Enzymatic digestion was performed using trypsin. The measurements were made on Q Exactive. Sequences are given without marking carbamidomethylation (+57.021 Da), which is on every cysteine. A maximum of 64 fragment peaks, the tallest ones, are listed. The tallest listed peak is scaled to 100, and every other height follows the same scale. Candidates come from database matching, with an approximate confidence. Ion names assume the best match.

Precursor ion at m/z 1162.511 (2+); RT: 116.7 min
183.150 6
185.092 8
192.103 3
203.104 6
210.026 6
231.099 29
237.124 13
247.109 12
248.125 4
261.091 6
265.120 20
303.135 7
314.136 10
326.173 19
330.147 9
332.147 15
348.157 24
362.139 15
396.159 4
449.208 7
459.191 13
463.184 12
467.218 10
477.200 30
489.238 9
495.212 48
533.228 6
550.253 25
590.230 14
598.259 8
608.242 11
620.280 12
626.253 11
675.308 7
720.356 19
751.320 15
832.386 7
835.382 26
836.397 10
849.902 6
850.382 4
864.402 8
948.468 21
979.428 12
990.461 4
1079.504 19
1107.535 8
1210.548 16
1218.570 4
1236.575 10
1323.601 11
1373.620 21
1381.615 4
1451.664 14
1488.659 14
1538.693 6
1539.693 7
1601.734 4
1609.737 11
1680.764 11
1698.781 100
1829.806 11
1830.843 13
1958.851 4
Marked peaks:
ion	m/z
int TT-18	185.092
int TT	203.104
int TE	231.099
a2	237.124
b2-18	247.109
y3	248.125
int EM	261.091
b2	265.120
int TTE-18	314.136
int PLD	326.173
int TTE	332.147
b3-18	348.157
int TEM	362.139
int TEMP	459.191
a4	467.218
b4-18	477.200
int PLDY	489.238
b4	495.212
a5	598.259
b5-18	608.242
int PLDYM	620.280
b5	626.253
y8	720.356
int PLDYMM	751.320
y9	835.382
b7	836.397
y16^2	849.902
y10	948.468
y11	1079.504
y12	1210.548
y13	1373.620
y14	1488.659
y15	1601.734
y16-18	1680.764
y16	1698.781
y17	1829.806
y18	1958.851
Candidate: YTTEMPLDYMMLDKESGASAA
Confidence: 0.99
Calculated mass: 2323.0058 Da; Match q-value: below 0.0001; Observed mass: 2323.007 Da; Order not shown by the fragments: Y1-T2, K14-A18, S19-A21